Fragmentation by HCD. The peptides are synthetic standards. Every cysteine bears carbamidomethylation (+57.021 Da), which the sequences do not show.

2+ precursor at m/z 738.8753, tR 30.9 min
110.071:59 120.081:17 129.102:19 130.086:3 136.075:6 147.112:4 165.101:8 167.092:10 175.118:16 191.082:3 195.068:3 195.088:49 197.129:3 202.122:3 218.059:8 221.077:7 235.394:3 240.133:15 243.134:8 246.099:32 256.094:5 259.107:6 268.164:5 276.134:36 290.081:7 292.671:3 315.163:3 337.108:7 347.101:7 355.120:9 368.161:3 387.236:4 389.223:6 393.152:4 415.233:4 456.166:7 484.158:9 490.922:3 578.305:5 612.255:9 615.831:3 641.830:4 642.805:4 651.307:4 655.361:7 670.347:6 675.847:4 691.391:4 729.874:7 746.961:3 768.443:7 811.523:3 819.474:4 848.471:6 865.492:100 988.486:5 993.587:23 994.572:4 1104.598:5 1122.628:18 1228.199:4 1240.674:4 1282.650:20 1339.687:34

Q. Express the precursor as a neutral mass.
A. In daltons, 1475.736, from (m/z − 1.00728) × 2.

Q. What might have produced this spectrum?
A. {"HGCEKPLGFYIR": "near certain"}

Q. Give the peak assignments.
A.
- immonium H, 110.07
- immonium F, 120.08
- immonium Y, 136.08
- a2, 167.09
- y1, 175.12
- b2, 195.09
- internal GC, 218.06
- internal PLG, 268.16
- internal CE, 290.08
- b3-H2O, 337.11
- internal GCE, 347.10
- b3, 355.12
- internal GFY, 368.16
- internal PLGF, 415.23
- a4, 456.17
- b4, 484.16
- b5, 612.26
- y10^2, 641.83
- b11-H2O^2, 642.81
- y5, 655.36
- y11^2, 670.35
- prec-H2O^2, 729.87
- y6, 768.44
- y7-NH3, 848.47
- y7, 865.49
- y8, 993.59
- y9-H2O, 1104.60
- y9, 1122.63
- y10, 1282.65
- y11, 1339.69

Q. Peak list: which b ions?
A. b2, b3, b4 and b5.

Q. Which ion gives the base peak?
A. The annotation at m/z 865.492 is y7, which stands for the last 7 residues (PLGFYIR), charge 1+.

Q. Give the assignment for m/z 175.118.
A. Identity of m/z 175.118: y1 - the last residue (R), charge 1+.